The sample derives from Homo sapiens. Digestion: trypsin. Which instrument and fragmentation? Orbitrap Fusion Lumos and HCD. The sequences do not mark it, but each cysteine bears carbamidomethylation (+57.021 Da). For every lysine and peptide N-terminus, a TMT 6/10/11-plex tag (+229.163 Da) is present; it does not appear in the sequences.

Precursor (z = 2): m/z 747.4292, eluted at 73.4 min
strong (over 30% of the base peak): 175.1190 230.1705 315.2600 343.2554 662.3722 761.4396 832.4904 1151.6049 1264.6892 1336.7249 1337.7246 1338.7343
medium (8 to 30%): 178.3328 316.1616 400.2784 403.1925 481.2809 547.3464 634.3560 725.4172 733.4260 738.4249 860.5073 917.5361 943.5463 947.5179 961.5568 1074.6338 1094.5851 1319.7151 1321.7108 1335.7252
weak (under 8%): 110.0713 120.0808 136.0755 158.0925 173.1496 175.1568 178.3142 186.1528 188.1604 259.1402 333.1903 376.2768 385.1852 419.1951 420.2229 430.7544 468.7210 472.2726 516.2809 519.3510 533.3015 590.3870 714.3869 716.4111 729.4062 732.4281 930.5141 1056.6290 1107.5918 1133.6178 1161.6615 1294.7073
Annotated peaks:
intact tag: 230.1705
y11: 1151.6049
b4: 662.3722
y8: 832.4904
a1: 315.2600
b5: 761.4396
b1: 343.2554
y1: 175.1190
p-H2O++: 738.4249
b6: 860.5073
b7: 961.5568
b7-H2O: 943.5463
y9: 947.5179
b2: 400.2784
y7: 733.4260
y10: 1094.5851
b3: 547.3464
y6: 634.3560
y4-NH3: 403.1925
y3-NH3: 316.1616
b8: 1074.6338
a3: 519.3510
y4: 420.2229
b8-H2O: 1056.6290
b9: 1161.6615
y1-NH3: 158.0925
immonium F: 120.0808
y3: 333.1903
y5: 533.3015
int GFDV: 419.1951
y2-NH3: 259.1402
y5-NH3: 516.2809
Match: IGFDVVTLSGTR
Confidence: 99%
Chemical formula: C64[13C]4H113N16[15N]O20
Theoretical neutral mass: 1492.8452 Da
Precursor mass error: -0.9 ppm
Intensity explained: 67%
Bonds covered: 10 of 11
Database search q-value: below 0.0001
Residues whose order the peaks leave open: G10-T11